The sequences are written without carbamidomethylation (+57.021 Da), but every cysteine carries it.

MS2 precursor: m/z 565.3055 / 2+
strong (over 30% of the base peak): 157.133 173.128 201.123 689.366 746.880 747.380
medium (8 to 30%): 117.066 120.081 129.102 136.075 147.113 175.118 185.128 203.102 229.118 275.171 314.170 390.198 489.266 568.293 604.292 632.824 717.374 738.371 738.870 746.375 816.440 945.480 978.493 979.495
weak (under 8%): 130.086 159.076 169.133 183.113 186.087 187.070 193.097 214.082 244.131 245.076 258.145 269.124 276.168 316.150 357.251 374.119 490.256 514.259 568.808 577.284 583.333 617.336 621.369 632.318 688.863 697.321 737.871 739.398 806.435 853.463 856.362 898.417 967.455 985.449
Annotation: 147.11 y1, 275.17 y2, 390.20 y3, 489.27 y4, 604.29 y5, 717.37 y6, 816.44 y7, 945.48 y8, 185.13 b2, 314.17 b3, 129.10 y1-H2O, 130.09 y1-NH3, 258.15 y2-NH3, 157.13 a2
Potential peptides: {"ALEVIDVDQK": 0.90}
Elemental formula: C49H84N12O18
Monoisotopic mass: 1128.6027 Da
Error: -5.5 ppm
Matched intensity: 23%
Observed mass: 1128.596 Da

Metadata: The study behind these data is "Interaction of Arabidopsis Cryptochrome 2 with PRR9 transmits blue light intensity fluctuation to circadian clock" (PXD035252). The sample was taken from Arabidopsis thaliana. Conditions of this sample: genotype: PRR9:PRR9-GFP transgenic; material: seedlings; treatment: blue light 40 µmol m-2 s-1; time: 5 h blue light from ZT0 (ZT5); medium: MS medium with 3% sucrose; extract: GFP-Trap immunoprecipitation of PRR9-GFP, on-bead trypsin digest. Enzymatic digestion was performed using trypsin. The fragmentation method was HCD, and the measurements were made on Orbitrap Fusion Lumos.